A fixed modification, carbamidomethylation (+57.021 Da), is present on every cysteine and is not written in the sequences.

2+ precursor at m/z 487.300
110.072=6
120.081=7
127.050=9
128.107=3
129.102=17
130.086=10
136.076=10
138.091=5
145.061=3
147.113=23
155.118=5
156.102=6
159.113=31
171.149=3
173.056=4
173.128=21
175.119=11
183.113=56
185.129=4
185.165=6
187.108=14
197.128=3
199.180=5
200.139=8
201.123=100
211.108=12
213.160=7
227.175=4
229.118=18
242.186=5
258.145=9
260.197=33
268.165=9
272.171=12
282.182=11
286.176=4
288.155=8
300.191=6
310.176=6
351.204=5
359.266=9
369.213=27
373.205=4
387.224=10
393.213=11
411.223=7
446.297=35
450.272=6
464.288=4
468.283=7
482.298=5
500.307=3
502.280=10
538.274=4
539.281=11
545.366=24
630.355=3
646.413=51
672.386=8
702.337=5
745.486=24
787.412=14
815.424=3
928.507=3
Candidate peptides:
- EVVTVSVLK	99%
Fragment matches: y1 = 147.113 | y2 = 260.197 | y3 = 359.266 | y4 = 446.297 | y5 = 545.366 | y6 = 646.413 | y7 = 745.486 | b2 = 229.118 | y1-H2O = 129.102 | y1-NH3 = 130.086 | y2-H2O = 242.186 | b2-H2O = 211.108 | b3-H2O = 310.176 | b4-H2O = 411.223 | a2 = 201.123 | a3 = 300.191 | VS-CO internal = 159.113 | VL-CO internal = 185.165 | VS internal = 187.108 | VL internal = 213.160 | VSV-H2O internal = 268.165 | VSV internal = 286.176 | TVS internal = 288.155 | VTVS internal = 387.224

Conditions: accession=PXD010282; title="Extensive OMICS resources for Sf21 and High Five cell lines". Organisms in this study: Spodoptera frugiperda and Trichoplusia ni. Sample details: strain: Sf21; material: cells; extract: tryptic peptides, high pH reversed-phase prefractionated; method: MaxQuant Andromeda peak list, HCD FTMS. The protease used was trypsin. Fragment peaks have been charge-reduced to 1+ wherever their charge could be determined.